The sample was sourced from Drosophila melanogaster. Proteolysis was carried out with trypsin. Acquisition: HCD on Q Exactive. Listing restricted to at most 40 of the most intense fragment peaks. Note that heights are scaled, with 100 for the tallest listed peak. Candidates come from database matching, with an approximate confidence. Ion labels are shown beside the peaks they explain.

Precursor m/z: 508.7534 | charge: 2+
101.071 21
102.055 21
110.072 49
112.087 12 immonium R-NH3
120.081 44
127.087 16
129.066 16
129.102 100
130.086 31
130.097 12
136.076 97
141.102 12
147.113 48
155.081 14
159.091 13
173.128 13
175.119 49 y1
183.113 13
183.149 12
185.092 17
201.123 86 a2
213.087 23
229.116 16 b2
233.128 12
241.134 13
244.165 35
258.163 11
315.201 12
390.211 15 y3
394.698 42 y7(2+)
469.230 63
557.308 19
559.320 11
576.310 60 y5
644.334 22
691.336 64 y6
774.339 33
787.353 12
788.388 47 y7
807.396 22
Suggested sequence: DLPDSVNTR (almost certain, 99%)
Modifications: none
Molecular formula: C41H69N13O17
Calculated monoisotopic mass: 1015.4934 Da
Precursor mass error: -1.2 ppm
Bonds covered: 5 of 8
Organism: Drosophila melanogaster
Stretches of unproven order: D1-L2, S5-V6, N7-T8